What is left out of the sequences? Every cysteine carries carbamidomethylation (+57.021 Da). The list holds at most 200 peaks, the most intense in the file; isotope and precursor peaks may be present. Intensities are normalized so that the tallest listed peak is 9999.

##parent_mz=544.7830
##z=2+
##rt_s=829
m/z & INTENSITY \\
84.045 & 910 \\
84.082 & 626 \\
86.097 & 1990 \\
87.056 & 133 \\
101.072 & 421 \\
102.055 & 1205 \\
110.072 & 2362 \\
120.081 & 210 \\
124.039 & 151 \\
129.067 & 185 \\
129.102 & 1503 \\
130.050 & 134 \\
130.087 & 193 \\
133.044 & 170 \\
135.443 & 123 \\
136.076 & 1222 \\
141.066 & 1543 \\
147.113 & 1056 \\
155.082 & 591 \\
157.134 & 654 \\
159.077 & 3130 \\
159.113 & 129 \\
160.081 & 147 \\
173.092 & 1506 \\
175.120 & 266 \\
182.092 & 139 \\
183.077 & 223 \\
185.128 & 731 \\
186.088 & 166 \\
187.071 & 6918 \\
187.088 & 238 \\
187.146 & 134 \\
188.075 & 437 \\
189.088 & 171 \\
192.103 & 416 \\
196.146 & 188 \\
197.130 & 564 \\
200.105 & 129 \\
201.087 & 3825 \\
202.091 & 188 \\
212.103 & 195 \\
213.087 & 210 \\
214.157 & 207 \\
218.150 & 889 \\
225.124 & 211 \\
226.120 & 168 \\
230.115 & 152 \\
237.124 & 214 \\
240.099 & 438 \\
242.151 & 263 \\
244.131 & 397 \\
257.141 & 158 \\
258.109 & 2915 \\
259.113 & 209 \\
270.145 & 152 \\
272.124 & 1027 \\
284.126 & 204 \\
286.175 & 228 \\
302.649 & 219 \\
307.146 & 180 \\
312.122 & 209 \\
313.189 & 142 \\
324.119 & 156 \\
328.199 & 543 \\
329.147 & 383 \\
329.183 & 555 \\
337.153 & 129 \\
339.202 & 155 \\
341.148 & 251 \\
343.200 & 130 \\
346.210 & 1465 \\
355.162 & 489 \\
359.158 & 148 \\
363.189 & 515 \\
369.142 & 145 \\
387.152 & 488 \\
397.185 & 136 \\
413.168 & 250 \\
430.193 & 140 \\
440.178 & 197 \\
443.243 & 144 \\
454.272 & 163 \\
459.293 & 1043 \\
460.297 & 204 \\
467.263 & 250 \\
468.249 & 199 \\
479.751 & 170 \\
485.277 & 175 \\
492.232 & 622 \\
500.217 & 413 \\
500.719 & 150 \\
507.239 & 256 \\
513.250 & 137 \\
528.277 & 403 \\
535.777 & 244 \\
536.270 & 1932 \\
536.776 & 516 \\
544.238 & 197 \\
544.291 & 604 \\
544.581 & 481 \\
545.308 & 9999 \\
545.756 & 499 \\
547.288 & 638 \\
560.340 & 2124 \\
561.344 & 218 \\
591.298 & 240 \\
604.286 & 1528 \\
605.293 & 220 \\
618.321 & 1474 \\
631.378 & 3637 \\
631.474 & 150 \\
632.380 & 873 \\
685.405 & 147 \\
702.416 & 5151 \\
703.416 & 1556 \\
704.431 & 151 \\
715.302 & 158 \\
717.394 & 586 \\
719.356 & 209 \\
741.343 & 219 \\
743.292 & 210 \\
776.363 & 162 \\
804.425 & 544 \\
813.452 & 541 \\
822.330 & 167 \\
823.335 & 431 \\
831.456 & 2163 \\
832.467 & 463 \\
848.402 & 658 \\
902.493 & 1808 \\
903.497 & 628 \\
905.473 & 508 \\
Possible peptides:
1) GEAEAATIQAK, 99%
Modified residues: none
Calculated monoisotopic mass: 1087.5510 Da
Precursor error: +0.5 ppm
Share of listed intensity explained: 61%
Cleavages seen: 9 of 10
Neutral mass: 1087.551 Da
Residues whose order the peaks leave open: G1-E2
Marked peaks: immonium E-H2O (84.045), immonium K-NH3 (84.082), immonium L/I (86.097), immonium Q (101.072), immonium E (102.055), y1-H2O (129.102), y1-NH3 (130.087), y1 (147.113), int AT-H2O (155.082), a2 (159.077), a2 iso1 (160.081), int AT (173.092), int EA-H2O (183.077), b2 (187.071), b2 iso1 (188.075), int QA (200.105), int EA (201.087), int EA iso1 (202.091), int IQ-CO (214.157), y2 (218.150), int AAT-H2O (226.120), a3 (230.115), b3-H2O (240.099), int IQ (242.151), int AAT (244.131), b3 (258.109), b3 iso1 (259.113), int AEA (272.124), int IQA (313.189), y3-H2O (328.199), y3-NH3 (329.183), y7-NH3^2+ (343.200), y3 (346.210), a4 (359.158), b4-H2O (369.142), b4 (387.152), b5-H2O (440.178), y9-NH3^2+ (443.243), y4 (459.293), y4 iso1 (460.297), parent-H2O^2+ (535.777), parent-NH3^2+ (536.270), parent-NH3^2+ iso1 (536.776), y5 (560.340), y5 iso1 (561.344), y6 (631.378), y6 iso1 (632.380), y7 (702.416), y7 iso1 (703.416), y8-H2O (813.452), y8 (831.456), y8 iso1 (832.467), y9 (902.493), y9 iso1 (903.497)
Apparently also in the isolation window: LATSVAGNTAGK [z=2] - b2 (185.128), b3 (286.175), y6 (547.288), y7 (618.321), y8 (717.394), y9 (804.425), y10 (905.473)

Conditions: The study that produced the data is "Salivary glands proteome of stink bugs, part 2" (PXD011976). The sample was taken from Nezara viridula. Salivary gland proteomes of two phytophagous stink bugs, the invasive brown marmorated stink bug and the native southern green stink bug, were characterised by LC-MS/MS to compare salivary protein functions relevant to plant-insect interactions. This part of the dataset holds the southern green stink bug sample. Experimental condition: material: salivary glands; sex and stage: mature female; extract: soluble protein extract, trypsin digest. The protease used was trypsin. Measurements were performed with Q Exactive Plus as the instrument.